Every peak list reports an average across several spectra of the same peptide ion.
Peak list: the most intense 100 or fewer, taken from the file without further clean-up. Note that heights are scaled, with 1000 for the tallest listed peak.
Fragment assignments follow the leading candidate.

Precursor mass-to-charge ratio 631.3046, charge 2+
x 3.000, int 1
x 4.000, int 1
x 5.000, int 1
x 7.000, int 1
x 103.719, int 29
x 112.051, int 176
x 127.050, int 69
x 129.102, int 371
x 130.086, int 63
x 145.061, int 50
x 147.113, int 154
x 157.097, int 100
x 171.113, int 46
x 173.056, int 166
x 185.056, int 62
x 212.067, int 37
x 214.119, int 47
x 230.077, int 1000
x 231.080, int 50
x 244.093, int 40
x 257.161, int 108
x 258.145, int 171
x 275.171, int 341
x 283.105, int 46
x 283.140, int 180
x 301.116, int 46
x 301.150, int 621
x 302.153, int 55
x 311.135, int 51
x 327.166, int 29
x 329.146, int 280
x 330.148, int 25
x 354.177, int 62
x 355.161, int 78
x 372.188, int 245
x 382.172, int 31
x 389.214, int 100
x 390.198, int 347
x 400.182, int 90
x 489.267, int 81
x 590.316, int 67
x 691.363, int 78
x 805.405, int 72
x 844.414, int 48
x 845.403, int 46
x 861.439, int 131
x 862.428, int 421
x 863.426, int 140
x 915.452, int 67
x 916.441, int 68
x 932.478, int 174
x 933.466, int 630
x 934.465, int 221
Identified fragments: y1 +K (147.113), y2 +Q (275.171), y3 +N(deam) (390.198), y4 +V (489.267), y5 +T (590.316), y6 +T (691.363), y7 +N (805.405), y8 +G (862.428), y9 +A (933.466), b2 +N(deam)G (173.056), b3 +G (230.077), b4 +V (329.146), b5 +A (400.182), y1-H2O (129.102), y1-NH3 (130.086), y2-H2O (257.161), y2-NH3 (258.145), y3-H2O (372.188), y8-H2O (844.414), y8-NH3 (845.403), y9-H2O (915.452), y9-NH3 (916.441), b3-H2O (212.067), b4-H2O (311.135), b5-H2O (382.172), a2 (145.061), a4 (301.150), internal-GV (157.097), internal-VA (171.113), internal-GGV (214.119), internal-N(deam)Q (244.093), b3 isotope (231.080), a4 isotope (302.153), b4 isotope (330.148), y8 isotope (863.426), y9 isotope (934.465)
Best match: N(deam)GGVAGNTTVN(deam)QK [99%]
Modifications: deamidation on N1 and deamidation on N11 | Formula: C50H84N16O22 | Intensity explained: 84% | Protein's organism: Escherichia coli

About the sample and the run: The sample was taken from Escherichia coli. Fragmentation was done with HCD.